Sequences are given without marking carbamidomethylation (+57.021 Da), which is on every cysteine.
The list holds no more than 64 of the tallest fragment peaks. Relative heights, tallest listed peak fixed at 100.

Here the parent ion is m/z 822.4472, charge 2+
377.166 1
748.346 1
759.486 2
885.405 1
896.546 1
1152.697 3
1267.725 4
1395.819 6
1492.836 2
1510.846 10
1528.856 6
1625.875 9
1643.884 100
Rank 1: FTRILKHGAKDKDD
How sure: 90%
Modifications: none | Theoretical neutral mass: 1642.8791 Da
Peak labels: 1643.884: p; 1510.846: b13; 1395.819: b12; 1267.725: b11; 1152.697: b10; 1492.836: b13-H2O; 759.486: b6; 885.405: y8; 896.546: b7; 748.346: y7; 377.166: y3

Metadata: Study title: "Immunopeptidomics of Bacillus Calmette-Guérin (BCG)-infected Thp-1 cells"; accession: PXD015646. Conditions of this sample: organism: Homo sapiens infected with Mycobacterium bovis BCG; strain: THP-1; material: macrophage-like cells (PMA-differentiated); treatment: infection with BCG-GFP; extract: HLA class I-bound peptides (W6/32 immunoprecipitation); fraction: pooled odd HPLC fractions. No protease step here; the peptides were measured undigested. The instrument used was Orbitrap Fusion Lumos.